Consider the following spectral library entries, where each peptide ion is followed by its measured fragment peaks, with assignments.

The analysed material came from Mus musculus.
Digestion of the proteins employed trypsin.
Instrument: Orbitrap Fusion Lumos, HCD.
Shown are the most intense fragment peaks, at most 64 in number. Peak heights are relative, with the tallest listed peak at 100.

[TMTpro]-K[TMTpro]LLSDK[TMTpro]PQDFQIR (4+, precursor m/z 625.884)
  110.0715 (rel. int. 9)
  120.0810 (rel. int. 6) F immonium
  175.1191 (rel. int. 20) y1
  178.2567 (rel. int. 8)
  178.2666 (rel. int. 4)
  230.1706 (rel. int. 24)
  232.1774 (rel. int. 4)
  305.2147 (rel. int. 14) whole tag
  323.2257 (rel. int. 18)
  369.2624 (rel. int. 9) b1^2
  388.2887 (rel. int. 7)
  425.8045 (rel. int. 6) b2^2
  451.3211 (rel. int. 14)
  482.3470 (rel. int. 7) b3^2
  525.8647 (rel. int. 3) b4^2
  533.3550 (rel. int. 15) b6^3
  563.3312 (rel. int. 44) y4
  568.8275 (rel. int. 48)
  583.3754 (rel. int. 14) b5^2
  593.8595 (rel. int. 11)
  616.8555 (rel. int. 10)
  646.4011 (rel. int. 5)
  646.7339 (rel. int. 19) b9^3
  668.3908 (rel. int. 22) y8^2
  695.7543 (rel. int. 3) b10^3
  721.4664 (rel. int. 3)
  732.7740 (rel. int. 5)
  738.4463 (rel. int. 5) b11^3
  757.7886 (rel. int. 8)
  769.4190 (rel. int. 5) y10^2
  775.1282 (rel. int. 4)
  776.1334 (rel. int. 6) b12^3
  780.7982 (rel. int. 25)
  781.8018 (rel. int. 57)
  782.1356 (rel. int. 100)
  790.8004 (rel. int. 5)
  858.5258 (rel. int. 4)
  859.5449 (rel. int. 6)
  860.5267 (rel. int. 3)
  860.9805 (rel. int. 3)
  882.5059 (rel. int. 5) y12^2
  890.0270 (rel. int. 3)
  891.0342 (rel. int. 4)
  903.4709 (rel. int. 22) y7
  979.5208 (rel. int. 5)
  980.5223 (rel. int. 6)
  981.5305 (rel. int. 8)
  1008.6223 (rel. int. 4)
  1009.6293 (rel. int. 5)
  1058.1169 (rel. int. 6)
  1085.1272 (rel. int. 4)
  1090.6233 (rel. int. 13)
  1092.6300 (rel. int. 10)
  1093.6343 (rel. int. 25)
  1094.6382 (rel. int. 35)
  1096.6415 (rel. int. 21)
  1105.6145 (rel. int. 3)
  1106.6187 (rel. int. 4)
  1108.6339 (rel. int. 7)
  1136.6488 (rel. int. 6)
  1176.6387 (rel. int. 3)
  1178.6500 (rel. int. 4)
  1179.6534 (rel. int. 6)
  1335.7769 (rel. int. 5) y8
Certainty: very high

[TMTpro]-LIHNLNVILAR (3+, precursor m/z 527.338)
  110.0714 (rel. int. 71) H immonium
  120.0809 (rel. int. 3)
  158.0926 (rel. int. 3) y1-NH3
  175.1191 (rel. int. 17) y1
  186.1239 (rel. int. 3) NV-CO internal
  200.1396 (rel. int. 6) NL-CO internal
  214.1190 (rel. int. 4) NV internal
  228.1346 (rel. int. 6) NL internal
  229.1294 (rel. int. 5) y2-NH3
  246.1565 (rel. int. 5) y2
  252.1096 (rel. int. 8) HN internal
  305.2151 (rel. int. 6) whole tag
  312.7298 (rel. int. 4)
  320.7272 (rel. int. 5)
  323.2254 (rel. int. 4)
  327.2032 (rel. int. 7) LNV internal
  334.7247 (rel. int. 49) b3^2
  342.2137 (rel. int. 6) y3-NH3
  343.2377 (rel. int. 4)
  359.2405 (rel. int. 11) y3
  377.7487 (rel. int. 5)
  390.3040 (rel. int. 8) a1
  391.2447 (rel. int. 3)
  391.7463 (rel. int. 62) b4^2
  418.2990 (rel. int. 60) b1
  425.7777 (rel. int. 5)
  434.2904 (rel. int. 5)
  440.2879 (rel. int. 3) LNVI internal
  441.2463 (rel. int. 3) NLNV internal
  448.2887 (rel. int. 9) b5^2
  472.3248 (rel. int. 23) y4
  474.2862 (rel. int. 5)
  482.3087 (rel. int. 4)
  482.7992 (rel. int. 5)
  491.3126 (rel. int. 4)
  496.7968 (rel. int. 8) b6-NH3^2
  503.3887 (rel. int. 7) a2
  505.3100 (rel. int. 15) b6^2
  516.8026 (rel. int. 3) y9-NH3^2
  521.6624 (rel. int. 6) p-NH3^3
  525.3152 (rel. int. 5) y9^2
  530.3806 (rel. int. 5)
  531.3834 (rel. int. 100) b2
  532.3354 (rel. int. 3)
  546.3307 (rel. int. 3) b7-NH3^2
  554.8445 (rel. int. 7) b7^2
  571.3938 (rel. int. 22) y5
  581.3782 (rel. int. 4)
  640.4474 (rel. int. 3) a3
  668.4406 (rel. int. 9) b3
  685.4365 (rel. int. 51) y6
  695.4229 (rel. int. 3)
  696.4056 (rel. int. 8)
  782.4890 (rel. int. 3) b4
  798.5213 (rel. int. 32) y7
  808.5052 (rel. int. 6)
  809.4971 (rel. int. 3)
  895.5364 (rel. int. 7) y8-NH3
  912.5642 (rel. int. 38) y8
  923.5338 (rel. int. 5)
  1032.5984 (rel. int. 3) y9-NH3
  1049.6237 (rel. int. 10) y9
  1060.5920 (rel. int. 3)
  1162.7090 (rel. int. 4) y10
Certainty: very high